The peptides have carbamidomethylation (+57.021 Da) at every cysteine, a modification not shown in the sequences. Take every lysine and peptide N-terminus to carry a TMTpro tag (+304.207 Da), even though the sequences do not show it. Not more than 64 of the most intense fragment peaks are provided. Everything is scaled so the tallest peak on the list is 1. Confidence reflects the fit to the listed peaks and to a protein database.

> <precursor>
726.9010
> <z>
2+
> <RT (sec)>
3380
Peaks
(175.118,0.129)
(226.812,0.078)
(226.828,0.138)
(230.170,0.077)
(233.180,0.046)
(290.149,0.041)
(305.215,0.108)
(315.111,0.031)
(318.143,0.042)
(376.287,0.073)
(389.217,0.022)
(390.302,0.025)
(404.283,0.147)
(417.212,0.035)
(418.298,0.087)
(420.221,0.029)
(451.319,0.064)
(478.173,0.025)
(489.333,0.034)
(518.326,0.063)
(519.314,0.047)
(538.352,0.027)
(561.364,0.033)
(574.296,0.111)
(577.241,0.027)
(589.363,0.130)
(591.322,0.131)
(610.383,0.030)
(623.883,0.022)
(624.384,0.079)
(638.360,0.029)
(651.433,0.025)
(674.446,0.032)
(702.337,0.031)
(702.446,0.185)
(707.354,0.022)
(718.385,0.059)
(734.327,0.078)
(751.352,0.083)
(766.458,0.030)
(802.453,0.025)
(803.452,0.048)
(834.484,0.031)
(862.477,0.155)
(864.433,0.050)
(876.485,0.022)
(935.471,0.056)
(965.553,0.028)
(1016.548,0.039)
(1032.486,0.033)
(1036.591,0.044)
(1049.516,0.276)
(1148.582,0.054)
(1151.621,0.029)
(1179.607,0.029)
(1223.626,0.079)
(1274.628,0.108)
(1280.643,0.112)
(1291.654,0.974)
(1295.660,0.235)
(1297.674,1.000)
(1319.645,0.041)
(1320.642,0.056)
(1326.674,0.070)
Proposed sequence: VNAICPGYVR, confident
Modifications: only the fixed ones; Calculated mass: 1451.7880 Da; Explained intensity: 36%; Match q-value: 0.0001; Precursor neutral mass: 1451.787 Da; Stretches of unproven order: P6-G7
Peak labels: 175.118: y1; 305.215: cleaved tag; 315.111: internal-CPG; 318.143: internal-PGY; 376.287: a1; 404.283: b1; 417.212: internal-PGYV; 420.221: y3-NH3; 478.173: internal-CPGY; 518.326: b2; 561.364: a3; 574.296: y5-NH3; 589.363: b3; 591.322: y5; 674.446: a4; 702.446: b4; 718.385: precursor-NH3++; 734.327: y6-NH3; 751.352: y6; 834.484: a5; 862.477: b5; 864.433: y7; 935.471: y8; 1016.548: b7; 1032.486: y9-NH3; 1049.516: y9; 1151.621: a8; 1179.607: b8
Further peaks fit a co-eluting peptide: IAAGADISK (2+), giving 451.319: y1; 489.333: b2; 538.352: y2; 651.433: y3; 766.458: y4; 803.452: b6; 965.553: y7; 1036.591: y8

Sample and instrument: Enzyme: trypsin. The experiment used Orbitrap Fusion Lumos as its mass spectrometer.